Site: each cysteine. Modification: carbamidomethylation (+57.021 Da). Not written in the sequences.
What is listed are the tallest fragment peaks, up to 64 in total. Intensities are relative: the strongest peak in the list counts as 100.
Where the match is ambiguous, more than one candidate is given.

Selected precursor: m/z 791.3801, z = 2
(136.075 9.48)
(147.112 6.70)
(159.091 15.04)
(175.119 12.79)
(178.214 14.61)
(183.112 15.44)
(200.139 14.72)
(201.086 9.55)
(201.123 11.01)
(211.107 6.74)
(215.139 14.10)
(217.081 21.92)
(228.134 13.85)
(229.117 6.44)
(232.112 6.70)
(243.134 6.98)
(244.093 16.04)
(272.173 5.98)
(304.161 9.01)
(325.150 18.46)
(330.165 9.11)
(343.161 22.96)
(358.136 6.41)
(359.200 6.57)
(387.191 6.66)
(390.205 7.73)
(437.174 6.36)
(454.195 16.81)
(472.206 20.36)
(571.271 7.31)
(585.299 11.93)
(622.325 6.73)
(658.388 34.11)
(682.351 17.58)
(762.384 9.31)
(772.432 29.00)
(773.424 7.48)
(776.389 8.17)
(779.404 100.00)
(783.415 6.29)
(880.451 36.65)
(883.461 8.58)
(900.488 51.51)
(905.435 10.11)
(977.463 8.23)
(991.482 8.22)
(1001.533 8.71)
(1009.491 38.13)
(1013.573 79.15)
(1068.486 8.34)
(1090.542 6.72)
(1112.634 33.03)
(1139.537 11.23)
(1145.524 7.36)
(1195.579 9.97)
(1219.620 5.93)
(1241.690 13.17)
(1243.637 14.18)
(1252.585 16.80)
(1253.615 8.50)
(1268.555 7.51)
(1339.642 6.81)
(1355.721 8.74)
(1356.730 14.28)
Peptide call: SEIGWETPPPESPR (high, 99%)
Modified residues: none
Elemental formula: C70H104N18O24
Calculated mass: 1580.7471 Da
Precursor mass error: -0.9 ppm
Cleavages seen: 11 of 13
From protein: Beta-1-syntrophin (SNTB1, Q13884)
Position in protein: 208-221
Species: Homo sapiens
Neutral mass: 1580.746 Da
Specificity: one end was not made by the enzyme
Residues whose order the peaks leave open: S1-E2, P10-E11
Marked peaks: 175.119 y1+ +R; 272.173 y2+ +P; 359.200 y3+ +S; 585.299 y5+ +PE; 682.351 y6+ +P; 779.404 y7+ +P; 390.205 y7++; 880.451 y8+ +T; 1009.491 y9+ +E; 1195.579 y10+ +W; 1252.585 y11+ +G; 217.081 b2+ +SE; 330.165 b3+ +I; 387.191 b4+ +G; 762.384 y7-NH3+; 991.482 y9-H2O+; 159.091 Imm-W

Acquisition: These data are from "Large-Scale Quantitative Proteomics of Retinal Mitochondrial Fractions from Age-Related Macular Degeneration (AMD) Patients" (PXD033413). Sample source (organism): Homo sapiens. Label-free quantitative proteomics of organelle (mitochondria)-enriched fractions of retinal pigment epithelium from human donor eyes, comparing donors without AMD (Minnesota Grading System stage 1) with donors with early AMD (stage 2). The aim is to find dysregulation of the RPE mitochondrial proteome during the transition from healthy aging to early AMD. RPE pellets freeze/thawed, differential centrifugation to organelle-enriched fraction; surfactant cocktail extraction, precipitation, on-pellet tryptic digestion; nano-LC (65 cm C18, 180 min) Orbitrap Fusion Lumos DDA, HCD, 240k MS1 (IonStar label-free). Sample details: material: retinal pigment epithelium, organelle-enriched fraction; clinical group: early AMD (Minnesota Grading System stage 2). Digestion protease: trypsin. Instrument: Orbitrap Fusion Lumos.